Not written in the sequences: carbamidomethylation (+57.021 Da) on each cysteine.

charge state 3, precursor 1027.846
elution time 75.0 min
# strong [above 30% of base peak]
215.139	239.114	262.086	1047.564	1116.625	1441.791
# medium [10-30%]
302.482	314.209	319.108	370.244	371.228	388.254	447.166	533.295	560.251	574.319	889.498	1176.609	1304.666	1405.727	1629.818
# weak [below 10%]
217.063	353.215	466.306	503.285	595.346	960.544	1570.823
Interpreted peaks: 215.139: internal-TL, 262.086: b2, 319.108: b3, 370.244: y3-H2O, 371.228: y3-NH3, 388.254: y3, 447.166: b4, 503.285: y4, 560.251: b5, 574.319: y5, 889.498: y8, 960.544: y9, 1047.564: y10, 1176.609: y11, 1304.666: y12, 1405.727: y13
Proposed sequence: M(ox)NGQILDGRPSISGSFTQESATTLADQLK, 90%
Molecular formula: C129H213N37O48S
Matched intensity: 58%
Bonds covered: 13 of 28
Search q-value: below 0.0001

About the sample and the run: In terms of species, the sample is from Microbacterium sp. Experimental condition: strain: HG3. Digestion was done with trypsin. The peptides were measured on Q Exactive HF.